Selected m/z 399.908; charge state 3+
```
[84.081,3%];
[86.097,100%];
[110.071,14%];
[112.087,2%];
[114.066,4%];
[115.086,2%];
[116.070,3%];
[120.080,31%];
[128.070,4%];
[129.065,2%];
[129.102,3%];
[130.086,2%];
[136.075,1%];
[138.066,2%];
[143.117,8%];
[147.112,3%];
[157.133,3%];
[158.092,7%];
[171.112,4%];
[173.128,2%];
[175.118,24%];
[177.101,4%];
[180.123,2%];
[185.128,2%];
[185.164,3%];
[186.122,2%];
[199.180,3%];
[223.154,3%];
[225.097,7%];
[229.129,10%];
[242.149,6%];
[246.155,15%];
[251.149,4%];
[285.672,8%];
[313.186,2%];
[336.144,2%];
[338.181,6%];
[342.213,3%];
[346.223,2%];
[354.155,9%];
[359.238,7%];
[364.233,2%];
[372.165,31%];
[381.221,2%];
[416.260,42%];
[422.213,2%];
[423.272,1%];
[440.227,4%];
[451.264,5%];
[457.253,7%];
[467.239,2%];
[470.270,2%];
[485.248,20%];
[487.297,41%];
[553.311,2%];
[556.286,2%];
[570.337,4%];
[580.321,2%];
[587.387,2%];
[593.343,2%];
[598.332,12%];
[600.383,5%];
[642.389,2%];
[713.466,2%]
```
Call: FSHILIAGLAR
Chance of being right: 0.99
Next best: none in contention
Modified residues: none | Matched intensity: 86% | Cleavages seen: 8 of 10 | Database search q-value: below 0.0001 | Protein: KOW domain-containing protein (PHATRDRAFT_17846, B7FQQ4) | Residues: 37-47 | Measured neutral mass: 1196.702 Da
Fragment annotation: 86.097 is imm L/I | 110.071 is imm H | 112.087 is imm R-NH3 | 120.080 is imm F | 129.065 is internal AG | 143.117 is internal GL-CO | 157.133 is internal IA-CO | 158.092 is y1-NH3 | 171.112 is internal GL | 175.118 is y1 | 180.123 is y3++ | 185.128 is internal IA | 223.154 is internal HI-CO | 225.097 is internal SH | 229.129 is y2-NH3 | 242.149 is internal IAG | 246.155 is y2 | 251.149 is internal HI | 313.186 is internal AGLA | 338.181 is internal SHI | 342.213 is y3-NH3 | 354.155 is b3-H2O | 359.238 is y3 | 364.233 is internal HIL | 372.165 is b3 | 416.260 is y4 | 451.264 is internal SHIL | 457.253 is a4 | 467.239 is b4-H2O | 470.270 is y5-NH3 | 485.248 is b4 | 487.297 is y5 | 570.337 is a5 | 580.321 is b5-H2O | 598.332 is b5 | 600.383 is y6 | 713.466 is y7

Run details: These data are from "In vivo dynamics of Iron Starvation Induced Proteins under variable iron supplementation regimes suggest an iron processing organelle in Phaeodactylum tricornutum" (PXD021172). Sample: Phaeodactylum tricornutum. Conditions of this sample: material: cells. Digestion was done with trypsin. Note that the instrument was Q Exactive Plus.